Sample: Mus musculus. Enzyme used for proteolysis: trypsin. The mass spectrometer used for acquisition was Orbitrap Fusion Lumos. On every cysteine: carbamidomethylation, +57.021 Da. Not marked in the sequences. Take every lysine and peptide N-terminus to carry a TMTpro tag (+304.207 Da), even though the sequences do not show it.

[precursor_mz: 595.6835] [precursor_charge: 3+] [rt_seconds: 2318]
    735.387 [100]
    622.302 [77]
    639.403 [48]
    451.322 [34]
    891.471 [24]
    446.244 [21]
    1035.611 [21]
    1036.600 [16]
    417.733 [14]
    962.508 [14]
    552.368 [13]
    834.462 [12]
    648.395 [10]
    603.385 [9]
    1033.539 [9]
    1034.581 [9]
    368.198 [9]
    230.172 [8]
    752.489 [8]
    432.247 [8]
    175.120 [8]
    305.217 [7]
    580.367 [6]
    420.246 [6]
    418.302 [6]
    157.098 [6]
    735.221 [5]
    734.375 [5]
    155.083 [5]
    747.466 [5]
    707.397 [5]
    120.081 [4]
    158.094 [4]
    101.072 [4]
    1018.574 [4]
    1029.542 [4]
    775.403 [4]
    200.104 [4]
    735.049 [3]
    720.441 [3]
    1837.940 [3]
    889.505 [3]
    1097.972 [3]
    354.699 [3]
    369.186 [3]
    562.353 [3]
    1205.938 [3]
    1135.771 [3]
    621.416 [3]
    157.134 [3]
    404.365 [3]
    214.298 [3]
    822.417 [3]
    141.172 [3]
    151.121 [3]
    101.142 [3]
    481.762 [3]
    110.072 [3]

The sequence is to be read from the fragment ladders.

Neutral mass 1784.029 Da (precursor m/z 595.6835, 3+).

We read the y series from the C-terminus, starting from water plus a proton (19.018):
y1 451.322: +432.304 = K(+304.21)
y2 552.368: +101.046 = T
y3 639.403: +87.035 = S
y4 752.489: +113.086 = L/I
What is left from the last y ion to MH+: 1032.55 = residues left unassigned

Start at 1.007 (a proton) and follow the b series from the N-terminus:
b1 420.246: +419.239 = D with the terminal +304.21
b3 622.302: +202.056 = tentatively D + S, order unknown
b4 735.387: +113.085 = L/I
b5 834.462: +99.075 = V
b6 891.471: +57.009 = G
b7 962.508: +71.037 = A
b8 1033.539: +71.031 = A

What the steps support is D[202.056 Da]LVGAALSTK; they leave the rest open. Leu and Ile weigh the same, so both are written L.

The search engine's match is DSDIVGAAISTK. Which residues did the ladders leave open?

- SD: calculated 202.059, observed 202.056
Calculated mass 1784.018 Da; observed 1784.029 Da.

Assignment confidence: 99%
Annotated peaks: 157.098 is VG internal | 200.104 is GAA internal | 305.217 is intact tag | 420.246 is b1 | 451.322 is y1 | 552.368 is y2 | 622.302 is b3 | 639.403 is y3 | 707.397 is a4 | 735.387 is b4 | 752.489 is y4 | 834.462 is b5 | 891.471 is b6 | 962.508 is b7 | 1033.539 is b8